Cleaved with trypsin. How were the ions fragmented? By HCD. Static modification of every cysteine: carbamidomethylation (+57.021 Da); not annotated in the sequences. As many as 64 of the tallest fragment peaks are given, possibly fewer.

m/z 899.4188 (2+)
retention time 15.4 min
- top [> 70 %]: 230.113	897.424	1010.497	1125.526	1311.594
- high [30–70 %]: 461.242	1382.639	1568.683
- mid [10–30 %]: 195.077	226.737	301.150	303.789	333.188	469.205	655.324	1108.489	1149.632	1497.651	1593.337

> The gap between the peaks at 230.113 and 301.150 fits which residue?
A residue mass of 71.037, that of alanine (A), matches the observed gap of 71.037.

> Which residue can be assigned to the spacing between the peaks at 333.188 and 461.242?
The difference is 128.054, which corresponds to glutamine (Q), residue mass 128.059.

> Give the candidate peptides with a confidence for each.
TQADAWDINQGHQSAR
Confidence in the match: 99%

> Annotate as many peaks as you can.
mz,ion
333.188,y3
461.242,y4
655.324,y6
897.424,y8
1010.497,y9
1125.526,y10
1311.594,y11
1382.639,y12
1497.651,y13
1568.683,y14
230.113,b2
301.150,b3
1108.489,y10-NH3
469.205,b5-H2O

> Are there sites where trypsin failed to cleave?
The peptide contains none.